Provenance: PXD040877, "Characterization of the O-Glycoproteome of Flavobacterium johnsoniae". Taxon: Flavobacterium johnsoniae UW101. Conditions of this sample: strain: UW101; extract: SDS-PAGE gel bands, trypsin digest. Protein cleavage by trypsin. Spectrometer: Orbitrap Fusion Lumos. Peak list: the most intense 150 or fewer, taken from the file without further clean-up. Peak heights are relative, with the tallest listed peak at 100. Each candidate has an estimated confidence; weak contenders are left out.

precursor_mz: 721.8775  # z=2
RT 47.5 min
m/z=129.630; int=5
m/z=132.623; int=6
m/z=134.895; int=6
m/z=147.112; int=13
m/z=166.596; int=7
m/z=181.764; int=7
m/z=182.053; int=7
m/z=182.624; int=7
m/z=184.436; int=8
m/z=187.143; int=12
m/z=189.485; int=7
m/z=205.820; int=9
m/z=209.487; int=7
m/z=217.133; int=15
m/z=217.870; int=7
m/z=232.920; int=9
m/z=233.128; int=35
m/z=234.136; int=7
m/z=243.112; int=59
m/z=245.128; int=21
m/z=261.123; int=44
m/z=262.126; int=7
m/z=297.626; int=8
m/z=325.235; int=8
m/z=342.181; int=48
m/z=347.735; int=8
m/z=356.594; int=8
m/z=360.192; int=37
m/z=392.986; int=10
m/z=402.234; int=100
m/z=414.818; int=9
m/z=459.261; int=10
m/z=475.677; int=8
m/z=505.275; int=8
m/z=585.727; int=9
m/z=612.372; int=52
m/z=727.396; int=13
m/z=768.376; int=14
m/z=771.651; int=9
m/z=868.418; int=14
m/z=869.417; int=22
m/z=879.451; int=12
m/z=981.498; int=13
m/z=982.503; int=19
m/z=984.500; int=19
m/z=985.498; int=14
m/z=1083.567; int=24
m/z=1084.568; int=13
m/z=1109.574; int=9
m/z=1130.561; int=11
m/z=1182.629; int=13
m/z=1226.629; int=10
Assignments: y4 402.234, b2-H2O 243.112, y6 612.372, b3-H2O 342.181, b2 261.123, b3 360.192, a2 233.128, y10 1083.567, y9 984.500, y9 isotope 985.498, y10 isotope 1084.568, y11 1182.629, y7 727.396, y1 147.112, b4 459.261, b2 isotope 262.126
Rank 1: (+26.02)-FSVVEQDPLPGTK
Posterior probability: 0.85
Could also be: none close
Modifications: an acetaldehyde adduct on the N-terminus; Mass error: -3.4 ppm; Backbone bonds with an ion: 7 of 12